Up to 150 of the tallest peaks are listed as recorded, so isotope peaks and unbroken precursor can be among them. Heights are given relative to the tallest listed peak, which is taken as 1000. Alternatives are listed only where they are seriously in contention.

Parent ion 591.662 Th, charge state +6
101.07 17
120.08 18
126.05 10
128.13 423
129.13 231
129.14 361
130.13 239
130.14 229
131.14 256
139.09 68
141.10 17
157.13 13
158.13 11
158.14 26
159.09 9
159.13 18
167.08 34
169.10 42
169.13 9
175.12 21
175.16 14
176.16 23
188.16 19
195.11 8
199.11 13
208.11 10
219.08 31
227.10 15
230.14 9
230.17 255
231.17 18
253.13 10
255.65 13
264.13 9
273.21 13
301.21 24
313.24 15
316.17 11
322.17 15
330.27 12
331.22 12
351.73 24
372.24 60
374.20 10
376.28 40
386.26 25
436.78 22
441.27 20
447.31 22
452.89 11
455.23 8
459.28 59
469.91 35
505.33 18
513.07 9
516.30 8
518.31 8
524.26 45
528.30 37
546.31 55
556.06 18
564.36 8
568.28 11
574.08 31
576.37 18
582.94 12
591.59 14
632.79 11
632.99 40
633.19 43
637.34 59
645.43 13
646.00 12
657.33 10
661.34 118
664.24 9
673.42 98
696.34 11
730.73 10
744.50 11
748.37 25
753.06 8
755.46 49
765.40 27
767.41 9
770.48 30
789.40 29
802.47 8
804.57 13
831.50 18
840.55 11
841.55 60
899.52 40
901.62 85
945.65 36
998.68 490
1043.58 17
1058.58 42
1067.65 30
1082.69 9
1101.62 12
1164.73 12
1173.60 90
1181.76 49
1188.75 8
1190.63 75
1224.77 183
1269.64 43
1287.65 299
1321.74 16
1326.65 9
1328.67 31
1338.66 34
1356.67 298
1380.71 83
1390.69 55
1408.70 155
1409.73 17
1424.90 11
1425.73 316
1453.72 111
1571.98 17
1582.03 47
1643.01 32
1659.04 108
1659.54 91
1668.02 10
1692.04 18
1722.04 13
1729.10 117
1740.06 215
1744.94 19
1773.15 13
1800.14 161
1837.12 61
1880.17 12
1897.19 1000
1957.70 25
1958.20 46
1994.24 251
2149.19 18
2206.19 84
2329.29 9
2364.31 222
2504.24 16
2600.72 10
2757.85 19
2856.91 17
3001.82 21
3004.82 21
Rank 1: [TMT6plex]-AASSDQLRDNS[Phospho]PPPAFK[TMT6plex]PEPPK[TMT6plex]AK[TMT6plex] (0.99)
Molecular formula: C144[13C]16H259N36[15N]4O47P
Monoisotopic mass: 3543.9262 Da
Share of listed intensity explained: 65%
Bonds covered: 21 of 23
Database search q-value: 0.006
From protein: Tight junction protein 2 (TJP2, Q9UDY2)
Measured neutral mass: 3543.928 Da
Marked peaks: 101.07: immonium Q; 120.08: immonium F; 128.13: tag reporter; 129.13: tag reporter; 129.14: tag reporter; 130.13: tag reporter; 130.14: tag reporter; 131.14: tag reporter; 141.10: internal PA-CO; 169.10: internal PA; 195.11: internal PP; 199.11: internal PE-CO; 227.10: internal PE; 230.17: tag ion; 231.17: tag ion isotope; 273.21: a1; 301.21: b1; 316.17: internal PAF; 372.24: b2; 376.28: y1; 441.27: b3-H2O; 447.31: y2; 459.28: b3; 505.33: internal FK[TMT6plex]; 518.31: a4; 528.30: b4-H2O; 546.31: b4; 564.36: y6++; 576.37: internal AFK[TMT6plex]; 661.34: b5; 673.42: internal PAFK[TMT6plex]; 770.48: internal PPAFK[TMT6plex]; 789.40: b6; 804.57: y3; 899.52: internal PAFK[TMT6plex]PE; 901.62: y4; 998.68: y5; 1058.58: b8; 1173.60: b9; 1224.77: y7; 1269.64: b10-H2O; 1287.65: b10; 1356.67: b11-H3PO4; 1453.72: b12-H3PO4; 1582.03: y8; 1729.10: y9; 1800.14: y10; 1880.17: y11-NH3; 1897.19: y11; 1994.24: y12

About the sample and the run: The origin of the sample is Homo sapiens. Proteins were digested with trypsin. The peptides were measured on Q Exactive HF-X. Where isotope peaks gave a fragment's charge, it was converted to its singly charged m/z.